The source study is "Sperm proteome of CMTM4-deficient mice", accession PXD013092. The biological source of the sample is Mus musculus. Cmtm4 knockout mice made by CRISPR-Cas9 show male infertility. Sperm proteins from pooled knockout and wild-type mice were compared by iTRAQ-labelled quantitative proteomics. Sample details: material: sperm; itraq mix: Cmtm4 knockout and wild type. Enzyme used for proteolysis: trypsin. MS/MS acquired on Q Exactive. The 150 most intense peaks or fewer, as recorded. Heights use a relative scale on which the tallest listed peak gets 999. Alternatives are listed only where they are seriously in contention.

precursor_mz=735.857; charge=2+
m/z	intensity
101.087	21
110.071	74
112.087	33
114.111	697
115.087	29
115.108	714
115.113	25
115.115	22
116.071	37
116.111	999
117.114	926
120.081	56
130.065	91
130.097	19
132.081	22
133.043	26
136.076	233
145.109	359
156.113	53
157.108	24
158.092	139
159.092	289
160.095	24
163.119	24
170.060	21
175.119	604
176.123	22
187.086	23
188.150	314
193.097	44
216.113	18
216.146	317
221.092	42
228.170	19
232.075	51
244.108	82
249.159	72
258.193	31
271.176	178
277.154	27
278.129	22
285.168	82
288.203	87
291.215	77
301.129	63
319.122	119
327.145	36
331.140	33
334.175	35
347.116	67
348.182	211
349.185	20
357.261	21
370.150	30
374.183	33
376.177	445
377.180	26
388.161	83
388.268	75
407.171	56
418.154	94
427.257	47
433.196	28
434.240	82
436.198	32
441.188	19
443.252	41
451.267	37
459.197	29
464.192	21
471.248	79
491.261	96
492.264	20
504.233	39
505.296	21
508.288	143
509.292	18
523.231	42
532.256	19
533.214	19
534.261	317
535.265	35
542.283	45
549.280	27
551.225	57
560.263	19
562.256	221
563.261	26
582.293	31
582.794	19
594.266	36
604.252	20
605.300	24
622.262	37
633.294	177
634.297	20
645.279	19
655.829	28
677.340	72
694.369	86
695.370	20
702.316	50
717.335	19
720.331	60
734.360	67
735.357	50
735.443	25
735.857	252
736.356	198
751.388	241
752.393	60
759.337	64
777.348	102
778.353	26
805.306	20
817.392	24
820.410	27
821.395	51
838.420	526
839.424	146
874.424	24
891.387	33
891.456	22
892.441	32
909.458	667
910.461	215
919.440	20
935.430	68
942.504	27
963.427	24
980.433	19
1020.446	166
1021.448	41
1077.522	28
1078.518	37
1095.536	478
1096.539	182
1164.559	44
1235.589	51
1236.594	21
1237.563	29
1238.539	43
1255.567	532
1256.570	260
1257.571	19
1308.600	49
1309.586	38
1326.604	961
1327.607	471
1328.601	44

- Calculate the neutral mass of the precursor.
  1469.699 Da, found by subtracting 1.00728 from the m/z and multiplying the difference by 2.

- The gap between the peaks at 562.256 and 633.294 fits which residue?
  The gap is 71.038, which matches alanine (A), residue mass 71.037.

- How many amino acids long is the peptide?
  A total of 11 residues.

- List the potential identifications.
  (itraq4)-AC(cam)WASGWGYLR
How sure: 0.99
Lower-ranked matches: none found

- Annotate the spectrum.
  R-NH3 immonium: 112.087
reporter ion: 114.111
reporter ion: 115.108
reporter ion: 115.113
reporter ion: 115.115
reporter ion: 116.111
reporter ion: 117.114
C(cam) immonium: 133.043
Y immonium: 136.076
whole tag: 145.109
y1-H2O: 157.108
y1-NH3: 158.092
W immonium: 159.092
W immonium isotope: 160.095
y1: 175.119
y1 isotope: 176.123
a1: 188.150
internal GY-CO: 193.097
internal GW-CO: 216.113
b1: 216.146
internal GY: 221.092
internal GW: 244.108
internal YL-CO: 249.159
y2-NH3: 271.176
internal YL: 277.154
y2: 288.203
internal GWG: 301.129
internal C(cam)W-CO: 319.122
internal SGW: 331.140
internal GYL: 334.175
internal C(cam)W: 347.116
a2: 348.182
a2 isotope: 349.185
b2: 376.177
b2 isotope: 377.180
internal SGWG: 388.161
internal WGY: 407.171
internal C(cam)WA: 418.154
y3-NH3: 434.240
y3: 451.267
internal GWGY: 464.192
y4-NH3: 491.261
y4-NH3 isotope: 492.264
y4: 508.288
y4 isotope: 509.292
a3: 534.261
a3 isotope: 535.265
b3: 562.256
b3 isotope: 563.261
a4: 605.300
b4: 633.294
b4 isotope: 634.297
y5-NH3: 677.340
y5: 694.369
y5 isotope: 695.370
b5-H2O: 702.316
b5: 720.331
precursor++: 735.857
precursor++ isotope: 736.356
y6: 751.388
y6 isotope: 752.393
b6-H2O: 759.337
b6: 777.348
b6 isotope: 778.353
y7-H2O: 820.410
y7-NH3: 821.395
y7: 838.420
y7 isotope: 839.424
y8: 909.458
y8 isotope: 910.461
a7: 935.430
b7: 963.427
b8: 1020.446
b8 isotope: 1021.448
y9-H2O: 1077.522
y9-NH3: 1078.518
y9: 1095.536
y9 isotope: 1096.539
y10-H2O: 1237.563
y10-NH3: 1238.539
y10: 1255.567
y10 isotope: 1256.570
y10 2nd isotope: 1257.571

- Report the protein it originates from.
  Serine protease 40 (Prss40, A6H6T1), residues 192 to 202.

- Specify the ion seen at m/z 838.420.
  The ion y7 gives the peak at m/z 838.420; it corresponds to the last 7 residues (SGWGYLR), charge 1+.

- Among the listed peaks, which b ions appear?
  b1, b2, b3, b4, b5, b6, b7 and b8.

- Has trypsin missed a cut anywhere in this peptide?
  Count: 0.